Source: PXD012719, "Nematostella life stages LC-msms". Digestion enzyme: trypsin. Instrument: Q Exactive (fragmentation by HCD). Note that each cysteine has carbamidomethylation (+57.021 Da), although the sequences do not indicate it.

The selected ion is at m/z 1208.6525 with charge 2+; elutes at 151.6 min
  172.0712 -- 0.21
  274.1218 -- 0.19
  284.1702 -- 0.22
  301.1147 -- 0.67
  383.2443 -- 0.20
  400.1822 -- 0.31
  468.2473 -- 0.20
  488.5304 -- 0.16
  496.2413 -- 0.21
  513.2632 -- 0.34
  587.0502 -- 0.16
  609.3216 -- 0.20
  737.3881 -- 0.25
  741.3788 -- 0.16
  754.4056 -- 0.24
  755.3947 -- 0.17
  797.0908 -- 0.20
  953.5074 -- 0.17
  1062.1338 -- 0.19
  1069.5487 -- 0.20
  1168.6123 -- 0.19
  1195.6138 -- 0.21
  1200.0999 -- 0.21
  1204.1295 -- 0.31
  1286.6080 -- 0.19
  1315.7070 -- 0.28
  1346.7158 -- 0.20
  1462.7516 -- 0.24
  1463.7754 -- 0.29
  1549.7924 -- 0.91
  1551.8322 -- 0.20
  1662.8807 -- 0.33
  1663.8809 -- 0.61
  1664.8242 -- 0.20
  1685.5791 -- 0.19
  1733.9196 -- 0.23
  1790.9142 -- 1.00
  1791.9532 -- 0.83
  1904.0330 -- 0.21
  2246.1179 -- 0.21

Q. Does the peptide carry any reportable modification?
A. No, nothing to report.

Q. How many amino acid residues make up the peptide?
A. A total of 22 residues.

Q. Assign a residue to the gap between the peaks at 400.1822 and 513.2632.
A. Observed 113.0810, residue mass 113.0841, matched to leucine or isoleucine (L/I).

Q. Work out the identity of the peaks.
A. b2 = 172.0712 | y2 = 284.1702 | b3 = 301.1147 | y3 = 383.2443 | b4 = 400.1822 | b5-17 = 496.2413 | b5 = 513.2632 | b6-17 = 609.3216 | b8-17 = 737.3881 | b8 = 754.4056 | y10 = 1168.6123 | y11 = 1315.7070 | y12 = 1462.7516 | b14 = 1463.7754 | y13 = 1549.7924 | y14 = 1662.8807 | y14 M+1 = 1663.8809 | y15 = 1733.9196 | y16 = 1790.9142 | y17 = 1904.0330

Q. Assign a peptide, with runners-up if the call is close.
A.
1. NGEVLLGALSFFNTNLETLVHK [0.99]

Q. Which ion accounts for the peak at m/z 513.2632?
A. Peak m/z 513.2632 -> b5: the first 5 residues (NGEVL), charge 1+.

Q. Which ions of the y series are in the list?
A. y2, y3, y10, y11, y12, y13, y14, y15, y16 and y17.